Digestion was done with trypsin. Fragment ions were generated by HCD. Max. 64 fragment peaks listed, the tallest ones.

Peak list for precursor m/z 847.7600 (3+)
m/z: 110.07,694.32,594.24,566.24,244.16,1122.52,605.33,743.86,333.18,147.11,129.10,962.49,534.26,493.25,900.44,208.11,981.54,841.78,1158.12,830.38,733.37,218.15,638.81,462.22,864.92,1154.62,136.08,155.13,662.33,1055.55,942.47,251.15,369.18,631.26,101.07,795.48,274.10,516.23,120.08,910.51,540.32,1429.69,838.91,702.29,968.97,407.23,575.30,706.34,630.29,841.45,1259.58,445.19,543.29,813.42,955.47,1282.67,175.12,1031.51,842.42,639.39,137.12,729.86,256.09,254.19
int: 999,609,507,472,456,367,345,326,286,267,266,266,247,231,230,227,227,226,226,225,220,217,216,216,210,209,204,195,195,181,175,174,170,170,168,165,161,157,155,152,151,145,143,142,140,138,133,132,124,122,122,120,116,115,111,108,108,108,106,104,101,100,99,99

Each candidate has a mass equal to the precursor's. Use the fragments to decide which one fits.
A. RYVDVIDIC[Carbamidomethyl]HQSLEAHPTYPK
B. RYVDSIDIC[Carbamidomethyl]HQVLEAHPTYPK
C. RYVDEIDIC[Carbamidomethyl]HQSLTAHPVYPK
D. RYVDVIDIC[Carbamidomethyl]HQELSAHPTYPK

B; RYVDSIDIC[Carbamidomethyl]HQVLEAHPTYPK. How many b and y ions does each candidate match? 12 for A, 19 for B, 4 for C and 9 for D.

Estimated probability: 90%
Assigned peaks: y1 at 147.11, y2 at 244.16, y3 at 407.23, y5 at 605.33, y7 at 813.42, y8 at 942.47, y9 at 1055.55, y10 at 1154.62, y11 at 1282.67, b4 at 534.26, b8 at 962.49, b9 at 1122.52, b10 at 1259.58, b10^2+ at 630.29, b11^2+ at 694.32, b12^2+ at 743.86, b14^2+ at 864.92, b15^2+ at 900.44, b16^2+ at 968.97, y1-H2O at 129.10, imm Q at 101.07, imm H at 110.07, imm Y at 136.08